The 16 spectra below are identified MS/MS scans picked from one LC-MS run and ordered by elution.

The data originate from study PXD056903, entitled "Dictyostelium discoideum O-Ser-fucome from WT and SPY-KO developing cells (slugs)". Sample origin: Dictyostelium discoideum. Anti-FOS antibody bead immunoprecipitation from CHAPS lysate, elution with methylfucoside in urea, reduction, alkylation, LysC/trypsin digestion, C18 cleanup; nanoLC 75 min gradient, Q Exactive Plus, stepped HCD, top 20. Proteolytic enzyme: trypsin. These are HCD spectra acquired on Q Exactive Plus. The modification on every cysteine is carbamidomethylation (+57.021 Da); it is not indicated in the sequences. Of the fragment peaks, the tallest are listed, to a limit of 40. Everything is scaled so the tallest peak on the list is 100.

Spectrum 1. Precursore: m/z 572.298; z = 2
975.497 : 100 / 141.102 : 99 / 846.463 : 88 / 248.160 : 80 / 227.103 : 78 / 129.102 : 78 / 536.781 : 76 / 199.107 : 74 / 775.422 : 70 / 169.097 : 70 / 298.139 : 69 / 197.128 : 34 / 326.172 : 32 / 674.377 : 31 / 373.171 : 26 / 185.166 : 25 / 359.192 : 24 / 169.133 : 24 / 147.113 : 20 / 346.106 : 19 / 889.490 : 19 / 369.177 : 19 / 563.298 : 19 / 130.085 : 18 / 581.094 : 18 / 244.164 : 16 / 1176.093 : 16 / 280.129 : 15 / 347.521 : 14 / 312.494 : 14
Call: APEATTPVETK (99%)
Peak labels: y1-H2O (129.102), y1-NH3 (130.085), a2 (141.102), y1 (147.113), b2 (169.097), internal PV-CO (169.133), internal PV (197.128), internal TP (199.107), internal PE (227.103), y2 (248.160), b3-H2O (280.129), b3 (298.139), internal PVE (326.172), y3-H2O (359.192), b4 (369.177), y10^2+ (536.781), p-H2O^2+ (563.298), y6 (674.377), y7 (775.422), y8 (846.463), y9 (975.497)

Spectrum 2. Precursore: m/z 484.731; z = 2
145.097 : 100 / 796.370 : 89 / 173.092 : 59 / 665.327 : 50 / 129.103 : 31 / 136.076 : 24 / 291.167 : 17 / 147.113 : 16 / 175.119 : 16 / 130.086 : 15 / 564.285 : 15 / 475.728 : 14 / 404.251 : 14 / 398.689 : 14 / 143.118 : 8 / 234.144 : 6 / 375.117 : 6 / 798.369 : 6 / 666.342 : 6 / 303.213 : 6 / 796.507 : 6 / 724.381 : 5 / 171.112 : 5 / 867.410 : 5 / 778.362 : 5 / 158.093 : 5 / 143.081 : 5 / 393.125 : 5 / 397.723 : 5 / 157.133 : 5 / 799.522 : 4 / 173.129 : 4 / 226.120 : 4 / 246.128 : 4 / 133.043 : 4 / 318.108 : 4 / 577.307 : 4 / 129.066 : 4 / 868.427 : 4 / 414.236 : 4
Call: TAMTCLGSK (99%)
Peak labels: y1-H2O (129.103), y1-NH3 (130.086), Imm-C(cam) (133.043), internal LG-CO (143.118), a2 (145.097), y1 (147.113), internal LG (171.112), b2 (173.092), y2 (234.144), y3 (291.167), internal MTC-H2O (375.117), internal MTC (393.125), y7^2+ (398.689), y4 (404.251), p-H2O^2+ (475.728), y5 (564.285), y6 (665.327), y7-H2O (778.362), y7 (796.370), y8 (867.410)

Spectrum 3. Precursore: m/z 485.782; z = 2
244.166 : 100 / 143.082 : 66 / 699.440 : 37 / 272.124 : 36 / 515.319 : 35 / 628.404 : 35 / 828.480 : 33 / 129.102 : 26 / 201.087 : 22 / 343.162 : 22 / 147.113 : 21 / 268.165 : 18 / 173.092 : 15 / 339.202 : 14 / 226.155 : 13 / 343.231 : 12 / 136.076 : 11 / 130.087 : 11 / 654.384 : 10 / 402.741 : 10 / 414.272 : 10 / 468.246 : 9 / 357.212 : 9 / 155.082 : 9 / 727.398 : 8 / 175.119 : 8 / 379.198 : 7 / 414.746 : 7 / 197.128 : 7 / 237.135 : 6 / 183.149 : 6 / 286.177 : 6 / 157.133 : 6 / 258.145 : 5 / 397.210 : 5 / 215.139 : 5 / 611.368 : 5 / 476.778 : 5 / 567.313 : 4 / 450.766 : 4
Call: AAEAITAVPK (99%)
Peak labels: y1-H2O (129.102), y1-NH3 (130.087), b2 (143.082), y1 (147.113), internal TA-H2O (155.082), internal TA (173.092), internal VP (197.128), internal AE (201.087), internal IT (215.139), y2-H2O (226.155), y2 (244.166), internal AVP (268.165), b3 (272.124), internal AIT (286.177), b4 (343.162), y3 (343.231), internal AITA (357.212), y4 (414.272), y8^2+ (414.746), p-H2O^2+ (476.778), y5 (515.319), y6 (628.404), y7 (699.440), b8 (727.398), y8 (828.480)

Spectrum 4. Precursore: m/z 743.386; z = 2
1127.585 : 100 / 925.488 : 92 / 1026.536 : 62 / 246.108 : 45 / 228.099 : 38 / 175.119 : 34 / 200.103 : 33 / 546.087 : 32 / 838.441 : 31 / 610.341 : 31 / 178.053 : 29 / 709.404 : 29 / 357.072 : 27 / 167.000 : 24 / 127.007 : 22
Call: SGTITTSEVAHNIR (99%)
Peak labels: y1 (175.119), b3-H2O (228.099), b3 (246.108), y5 (610.341), y6 (709.404), y7 (838.441), y8 (925.488), y9 (1026.536), y10 (1127.585)

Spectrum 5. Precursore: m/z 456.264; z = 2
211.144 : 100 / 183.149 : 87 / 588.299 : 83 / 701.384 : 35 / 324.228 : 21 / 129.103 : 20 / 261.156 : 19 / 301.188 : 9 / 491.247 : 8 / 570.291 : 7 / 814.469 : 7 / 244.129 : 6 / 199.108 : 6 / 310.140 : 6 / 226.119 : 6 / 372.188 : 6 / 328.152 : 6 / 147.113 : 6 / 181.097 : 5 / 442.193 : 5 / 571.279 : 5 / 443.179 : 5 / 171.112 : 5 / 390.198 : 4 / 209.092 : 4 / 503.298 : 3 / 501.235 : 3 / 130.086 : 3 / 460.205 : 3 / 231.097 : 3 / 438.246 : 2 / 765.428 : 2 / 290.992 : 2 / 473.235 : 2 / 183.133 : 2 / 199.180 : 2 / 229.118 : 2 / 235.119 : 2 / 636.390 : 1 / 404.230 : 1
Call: PLIPTENK (99%)
Peak labels: y1-H2O (129.103), y1-NH3 (130.086), y1 (147.113), internal PT-CO (171.112), internal PT-H2O (181.097), a2 (183.149), internal PT (199.108), b2 (211.144), internal TE (231.097), y2-NH3 (244.129), y2 (261.156), internal PTE-H2O (310.140), b3 (324.228), internal PTE (328.152), y3-H2O (372.188), y3 (390.198), internal PTEN (442.193), y4-H2O (473.235), y4 (491.247), y5-H2O (570.291), y5 (588.299), y6 (701.384), y7 (814.469)

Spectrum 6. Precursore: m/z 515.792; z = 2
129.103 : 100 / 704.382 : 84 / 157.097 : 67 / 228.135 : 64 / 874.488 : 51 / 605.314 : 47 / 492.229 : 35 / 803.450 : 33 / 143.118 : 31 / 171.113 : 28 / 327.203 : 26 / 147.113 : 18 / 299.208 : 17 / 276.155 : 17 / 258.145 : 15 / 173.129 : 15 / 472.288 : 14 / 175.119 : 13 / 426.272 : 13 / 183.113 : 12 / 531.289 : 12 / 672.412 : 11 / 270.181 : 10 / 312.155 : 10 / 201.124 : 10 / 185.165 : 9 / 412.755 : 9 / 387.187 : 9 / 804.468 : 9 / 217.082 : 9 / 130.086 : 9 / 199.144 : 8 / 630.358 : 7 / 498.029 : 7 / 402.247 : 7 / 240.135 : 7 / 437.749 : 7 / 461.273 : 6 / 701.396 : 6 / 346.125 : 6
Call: GVAVVISEEK (99%)
Peak labels: a2 (129.103), y1-NH3 (130.086), internal VA-CO (143.118), y1 (147.113), b2 (157.097), internal VA (171.113), internal IS-CO (173.129), internal IS-H2O (183.113), internal VV (199.144), internal IS (201.124), internal SE (217.082), b3 (228.135), y2-H2O (258.145), internal VAV (270.181), y2 (276.155), a4 (299.208), b4 (327.203), internal SEE (346.125), y3-H2O (387.187), b5 (426.272), y8^2+ (437.749), y4 (492.229), y5 (605.314), y6 (704.382), y7 (803.450), y8 (874.488)

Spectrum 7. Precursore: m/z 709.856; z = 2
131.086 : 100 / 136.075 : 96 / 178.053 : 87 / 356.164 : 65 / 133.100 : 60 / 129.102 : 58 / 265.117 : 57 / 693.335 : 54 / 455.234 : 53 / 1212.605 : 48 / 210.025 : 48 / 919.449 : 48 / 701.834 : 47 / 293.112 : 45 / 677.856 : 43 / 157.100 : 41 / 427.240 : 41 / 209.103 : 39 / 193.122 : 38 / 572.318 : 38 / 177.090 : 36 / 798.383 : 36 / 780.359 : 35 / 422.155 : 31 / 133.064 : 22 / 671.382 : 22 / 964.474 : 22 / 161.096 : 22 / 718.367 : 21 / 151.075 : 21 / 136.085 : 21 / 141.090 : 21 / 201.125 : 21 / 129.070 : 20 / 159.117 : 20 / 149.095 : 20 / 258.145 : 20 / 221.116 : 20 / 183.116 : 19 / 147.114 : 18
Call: [Gln->pyro-Glu]-QMIVAINKM[Oxidation]DEK (90%)
Peak labels: y1-H2O (129.102), y1 (147.114), y2-H2O (258.145), b3 (356.164), a4 (427.240), b4 (455.234), p-CH4SO^2+ (677.856), y6 (780.359), y8 (964.474)

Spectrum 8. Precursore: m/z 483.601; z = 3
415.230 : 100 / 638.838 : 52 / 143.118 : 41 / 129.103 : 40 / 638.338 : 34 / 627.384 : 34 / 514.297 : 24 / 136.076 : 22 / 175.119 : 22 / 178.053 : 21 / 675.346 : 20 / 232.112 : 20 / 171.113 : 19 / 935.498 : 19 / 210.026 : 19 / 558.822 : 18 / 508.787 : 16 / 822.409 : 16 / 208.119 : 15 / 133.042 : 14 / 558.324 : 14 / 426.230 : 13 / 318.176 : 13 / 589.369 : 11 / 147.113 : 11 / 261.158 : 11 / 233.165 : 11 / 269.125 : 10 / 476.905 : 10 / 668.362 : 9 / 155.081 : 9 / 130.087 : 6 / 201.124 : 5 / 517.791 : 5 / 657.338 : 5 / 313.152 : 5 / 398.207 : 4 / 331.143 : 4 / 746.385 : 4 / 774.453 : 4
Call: KFPTNSFLVPGNK (99%)
Peak labels: y1-H2O (129.103), y1-NH3 (130.087), y1 (147.113), internal PG (155.081), y4^2+ (208.119), y2 (261.158), internal PGN (269.125), internal PTN (313.152), y3 (318.176), y4-NH3 (398.207), y4 (415.230), b9-H2O^2+ (508.787), y5 (514.297), b9^2+ (517.791), y6 (627.384), b6-H2O (657.338), b6 (675.346), y7 (774.453), b7 (822.409), b8 (935.498)

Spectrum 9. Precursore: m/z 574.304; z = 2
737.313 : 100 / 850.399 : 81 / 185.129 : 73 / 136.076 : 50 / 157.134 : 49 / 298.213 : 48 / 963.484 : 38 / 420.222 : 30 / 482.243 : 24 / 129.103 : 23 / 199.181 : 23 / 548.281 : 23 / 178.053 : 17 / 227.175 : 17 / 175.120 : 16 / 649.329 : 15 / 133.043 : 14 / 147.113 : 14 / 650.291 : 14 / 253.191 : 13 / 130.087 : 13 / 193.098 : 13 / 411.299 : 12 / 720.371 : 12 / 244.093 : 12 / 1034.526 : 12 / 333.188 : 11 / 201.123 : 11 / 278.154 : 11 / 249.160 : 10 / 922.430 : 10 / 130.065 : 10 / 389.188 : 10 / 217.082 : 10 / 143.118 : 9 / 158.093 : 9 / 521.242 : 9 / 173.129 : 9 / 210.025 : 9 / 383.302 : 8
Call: LAILSEDQMK (99%)
Peak labels: y1-H2O (129.103), y1-NH3 (130.087), y1 (147.113), a2 (157.134), internal LS-CO (173.129), b2 (185.129), internal IL-CO (199.181), internal LS (201.123), internal SE (217.082), internal IL (227.175), internal DQ (244.093), y2 (278.154), b3 (298.213), a4 (383.302), y3-NH3 (389.188), b4 (411.299), y8^2+ (482.243), y4 (521.242), y5 (650.291), y6 (737.313), y7 (850.399), y8 (963.484), y9 (1034.526)

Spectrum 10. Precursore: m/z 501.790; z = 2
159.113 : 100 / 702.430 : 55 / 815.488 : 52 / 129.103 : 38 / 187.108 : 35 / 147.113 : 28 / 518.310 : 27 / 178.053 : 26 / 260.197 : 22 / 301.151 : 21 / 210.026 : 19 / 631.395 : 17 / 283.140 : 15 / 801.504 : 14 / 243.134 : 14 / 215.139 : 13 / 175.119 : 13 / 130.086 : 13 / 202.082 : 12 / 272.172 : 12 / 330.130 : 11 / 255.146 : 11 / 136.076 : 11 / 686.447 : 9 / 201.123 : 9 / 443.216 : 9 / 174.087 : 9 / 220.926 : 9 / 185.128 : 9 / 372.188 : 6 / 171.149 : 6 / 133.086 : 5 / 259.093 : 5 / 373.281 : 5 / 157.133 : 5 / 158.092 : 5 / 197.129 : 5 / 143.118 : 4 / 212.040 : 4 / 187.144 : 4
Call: NSVAIFVPR (99%)
Peak labels: y1-NH3 (158.092), a2 (174.087), y1 (175.119), b2 (202.082), y2-NH3 (255.146), y2 (272.172), b3-H2O (283.140), b3 (301.151), b4 (372.188), y4 (518.310), y5 (631.395), y6 (702.430), y7 (801.504)

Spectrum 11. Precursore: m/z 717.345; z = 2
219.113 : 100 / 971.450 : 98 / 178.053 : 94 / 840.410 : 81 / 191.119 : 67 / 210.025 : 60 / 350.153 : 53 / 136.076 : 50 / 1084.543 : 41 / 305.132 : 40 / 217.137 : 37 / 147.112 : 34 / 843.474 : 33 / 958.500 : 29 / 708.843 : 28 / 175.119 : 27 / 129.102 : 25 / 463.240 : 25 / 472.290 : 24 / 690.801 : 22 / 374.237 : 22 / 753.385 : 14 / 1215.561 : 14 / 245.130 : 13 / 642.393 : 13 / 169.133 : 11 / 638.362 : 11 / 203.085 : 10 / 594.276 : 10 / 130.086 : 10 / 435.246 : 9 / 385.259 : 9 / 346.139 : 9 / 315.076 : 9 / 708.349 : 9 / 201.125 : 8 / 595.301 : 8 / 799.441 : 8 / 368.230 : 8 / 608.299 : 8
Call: FAMLMSDTYNIK (99%)
Peak labels: y1-H2O (129.102), y1-NH3 (130.086), Imm-Y (136.076), y1 (147.112), a2 (191.119), internal AM (203.085), internal ML-CO (217.137), b2 (219.113), internal ML (245.130), b3 (350.153), y3 (374.237), a4 (435.246), b4 (463.240), b5 (594.276), y10^2+ (608.299), y5 (638.362), p-H2O^2+ (708.349), p-NH3^2+ (708.843), y6 (753.385), y7 (840.410), y8 (971.450), y9 (1084.543), y10 (1215.561)

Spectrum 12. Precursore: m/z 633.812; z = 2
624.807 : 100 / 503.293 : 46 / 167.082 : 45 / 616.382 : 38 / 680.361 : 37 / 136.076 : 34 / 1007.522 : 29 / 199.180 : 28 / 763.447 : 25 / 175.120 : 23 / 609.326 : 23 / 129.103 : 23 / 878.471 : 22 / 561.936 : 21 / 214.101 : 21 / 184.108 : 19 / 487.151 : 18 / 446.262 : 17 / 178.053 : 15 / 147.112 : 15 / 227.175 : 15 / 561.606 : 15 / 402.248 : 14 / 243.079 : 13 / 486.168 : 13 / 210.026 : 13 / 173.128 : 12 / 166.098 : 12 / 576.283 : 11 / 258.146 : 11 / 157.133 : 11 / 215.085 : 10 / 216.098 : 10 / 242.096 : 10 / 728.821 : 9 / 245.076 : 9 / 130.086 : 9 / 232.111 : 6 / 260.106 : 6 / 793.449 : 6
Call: QMEDFLTNLR (99%)
Peak labels: y1 (175.120), internal TN (216.098), a2 (232.111), b2-H2O (242.096), b2-NH3 (243.079), internal ED (245.076), b2 (260.106), y3 (402.248), b4-H2O (486.168), b4-NH3 (487.151), y4 (503.293), y5 (616.382), p-H2O^2+ (624.807), y6 (763.447), y7 (878.471), y8 (1007.522)

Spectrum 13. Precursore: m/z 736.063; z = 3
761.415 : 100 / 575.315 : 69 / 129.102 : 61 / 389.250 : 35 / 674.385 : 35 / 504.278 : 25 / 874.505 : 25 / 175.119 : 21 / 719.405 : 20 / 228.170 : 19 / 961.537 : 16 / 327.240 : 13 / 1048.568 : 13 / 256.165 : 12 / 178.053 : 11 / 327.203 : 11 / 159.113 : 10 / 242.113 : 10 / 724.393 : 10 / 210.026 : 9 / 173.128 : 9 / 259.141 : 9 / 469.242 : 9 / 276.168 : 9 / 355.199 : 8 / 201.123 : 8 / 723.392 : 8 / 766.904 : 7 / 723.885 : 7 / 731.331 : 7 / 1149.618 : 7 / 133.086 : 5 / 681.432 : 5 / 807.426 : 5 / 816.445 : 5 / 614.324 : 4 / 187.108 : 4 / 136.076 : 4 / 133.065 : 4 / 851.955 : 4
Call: VKVPSGINFDTSSLSVADLTR (98%)
Peak labels: internal SV-CO (159.113), internal SL-CO (173.128), y1 (175.119), internal SV (187.108), internal SL (201.123), b2 (228.170), internal PSG (242.113), b5^2+ (256.165), y2-NH3 (259.141), y2 (276.168), b3 (327.240), internal PSGI (355.199), y3 (389.250), internal PSGIN (469.242), y4 (504.278), y5 (575.315), b12-H2O^2+ (614.324), y6 (674.385), b7 (681.432), b14^2+ (723.392), y7 (761.415), b15^2+ (766.904), b16-H2O^2+ (807.426), b16^2+ (816.445), b17^2+ (851.955), y8 (874.505), y9 (961.537), y10 (1048.568), y11 (1149.618)

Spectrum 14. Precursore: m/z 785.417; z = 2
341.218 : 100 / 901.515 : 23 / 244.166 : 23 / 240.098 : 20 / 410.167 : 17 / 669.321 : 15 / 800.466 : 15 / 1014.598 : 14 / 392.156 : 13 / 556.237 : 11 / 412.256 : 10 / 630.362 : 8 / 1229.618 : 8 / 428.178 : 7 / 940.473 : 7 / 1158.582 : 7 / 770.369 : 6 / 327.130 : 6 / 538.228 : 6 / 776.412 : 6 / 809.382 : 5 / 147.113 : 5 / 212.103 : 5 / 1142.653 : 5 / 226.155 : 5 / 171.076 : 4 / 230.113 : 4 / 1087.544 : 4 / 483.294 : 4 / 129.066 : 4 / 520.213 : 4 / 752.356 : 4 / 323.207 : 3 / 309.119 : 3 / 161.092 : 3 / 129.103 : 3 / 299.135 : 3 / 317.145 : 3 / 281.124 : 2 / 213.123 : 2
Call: [Gln->pyro-Glu]-QQSTQLTGLFAAPPK (99%)
Peak labels: y1-H2O (129.103), y1 (147.113), a2 (212.103), y2-H2O (226.155), internal TQ (230.113), b2 (240.098), y2 (244.166), a3 (299.135), b3-H2O (309.119), internal QST (317.145), y3-H2O (323.207), b3 (327.130), y3 (341.218), b4-H2O (410.167), y4 (412.256), b4 (428.178), y5 (483.294), b5-H2O (538.228), b5 (556.237), y6 (630.362), b6 (669.321), b7-H2O (752.356), b7 (770.369), p-H2O^2+ (776.412), y8 (800.466), b8-H2O (809.382), y9 (901.515), b9 (940.473), y10 (1014.598), b10 (1087.544), y11 (1142.653), b11 (1158.582), b12 (1229.618)

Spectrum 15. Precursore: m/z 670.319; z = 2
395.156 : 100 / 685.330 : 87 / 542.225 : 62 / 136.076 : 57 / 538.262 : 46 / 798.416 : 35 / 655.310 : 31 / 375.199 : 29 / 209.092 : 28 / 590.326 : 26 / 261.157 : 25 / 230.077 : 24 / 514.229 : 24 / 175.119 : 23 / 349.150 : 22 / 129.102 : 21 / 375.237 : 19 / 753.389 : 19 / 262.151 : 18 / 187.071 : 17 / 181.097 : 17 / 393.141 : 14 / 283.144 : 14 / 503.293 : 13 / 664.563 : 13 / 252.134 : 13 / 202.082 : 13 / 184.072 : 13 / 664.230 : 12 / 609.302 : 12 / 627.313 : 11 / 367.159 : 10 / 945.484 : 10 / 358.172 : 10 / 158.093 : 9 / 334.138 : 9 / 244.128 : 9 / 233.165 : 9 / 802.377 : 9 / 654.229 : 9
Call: [Gln->pyro-Glu]-QPADFIFYNNK (99%)
Peak labels: y1-H2O (129.102), Imm-Y (136.076), a2 (181.097), internal AD (187.071), b2 (209.092), y2-NH3 (244.128), a3 (252.134), y2 (261.157), internal ADF (334.138), y3-NH3 (358.172), a4 (367.159), y3 (375.199), b4 (395.156), a5 (514.229), y4 (538.262), b5 (542.225), a6 (627.313), b6 (655.310), y5 (685.330), y6 (798.416), b7 (802.377), y7 (945.484)

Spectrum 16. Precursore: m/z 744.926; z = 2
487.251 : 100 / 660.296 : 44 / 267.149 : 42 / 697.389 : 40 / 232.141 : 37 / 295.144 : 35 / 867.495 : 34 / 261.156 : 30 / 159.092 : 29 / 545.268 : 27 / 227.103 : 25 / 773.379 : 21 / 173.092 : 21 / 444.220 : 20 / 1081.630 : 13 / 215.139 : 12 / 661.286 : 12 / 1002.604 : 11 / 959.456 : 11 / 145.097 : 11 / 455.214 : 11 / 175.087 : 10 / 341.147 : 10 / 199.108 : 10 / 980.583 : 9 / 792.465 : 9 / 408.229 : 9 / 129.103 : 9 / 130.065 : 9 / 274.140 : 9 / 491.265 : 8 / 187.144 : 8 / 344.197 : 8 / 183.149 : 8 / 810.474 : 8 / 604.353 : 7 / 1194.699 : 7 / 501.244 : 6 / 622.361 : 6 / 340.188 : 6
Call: FFLTLGLPIPENK (99%)
Peak labels: y1-H2O (129.103), internal LT-CO (187.144), internal PE-CO (199.108), internal LT (215.139), internal PE (227.103), y2 (261.156), a2 (267.149), b2 (295.144), internal IPE (340.188), internal PEN (341.147), b3 (408.229), y4 (487.251), b4-H2O (491.265), b5-H2O (604.353), b5 (622.361), y6 (697.389), b7 (792.465), y7 (810.474), y8 (867.495), y9 (980.583), b9 (1002.604), y10 (1081.630)